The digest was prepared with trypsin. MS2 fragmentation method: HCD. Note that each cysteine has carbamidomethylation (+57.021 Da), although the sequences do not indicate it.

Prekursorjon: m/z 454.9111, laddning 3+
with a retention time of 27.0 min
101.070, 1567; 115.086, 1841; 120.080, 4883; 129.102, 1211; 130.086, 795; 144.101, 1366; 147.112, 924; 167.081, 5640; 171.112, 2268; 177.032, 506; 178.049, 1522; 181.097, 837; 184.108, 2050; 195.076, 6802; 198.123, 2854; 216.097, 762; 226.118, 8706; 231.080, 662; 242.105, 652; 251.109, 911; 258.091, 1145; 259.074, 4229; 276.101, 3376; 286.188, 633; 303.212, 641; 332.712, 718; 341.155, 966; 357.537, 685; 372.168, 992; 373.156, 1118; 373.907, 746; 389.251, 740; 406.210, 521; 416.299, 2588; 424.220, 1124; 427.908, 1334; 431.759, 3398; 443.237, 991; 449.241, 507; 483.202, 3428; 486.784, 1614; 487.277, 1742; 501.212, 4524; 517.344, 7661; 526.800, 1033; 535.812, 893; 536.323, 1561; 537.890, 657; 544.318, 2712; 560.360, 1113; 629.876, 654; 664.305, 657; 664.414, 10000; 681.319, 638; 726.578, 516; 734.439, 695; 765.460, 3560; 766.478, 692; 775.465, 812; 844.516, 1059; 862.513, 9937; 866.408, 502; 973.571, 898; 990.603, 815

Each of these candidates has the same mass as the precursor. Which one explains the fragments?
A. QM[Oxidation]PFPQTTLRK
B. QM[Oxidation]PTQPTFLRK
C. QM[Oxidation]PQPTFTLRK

Candidate C.

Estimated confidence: high, 99%
Labelled peaks:
  101.070 a1
  120.080 imm. F
  129.102 y1-H2O
  130.086 y1-NH3
  147.112 y1
  198.123 internal PQ-CO
  226.118 internal PQ
  258.091 b2-H2O
  259.074 b2-NH3
  276.101 b2
  286.188 y2-NH3
  303.212 y2
  332.712 y5++
  373.156 b3
  416.299 y3
  424.220 internal PQPT
  431.759 y7++
  449.241 precursor-NH3+++
  483.202 b4-H2O
  486.784 y8-H2O++
  487.277 y8-NH3++
  501.212 b4
  517.344 y4
  544.318 y9++
  664.414 y5
  765.460 y6
  862.513 y7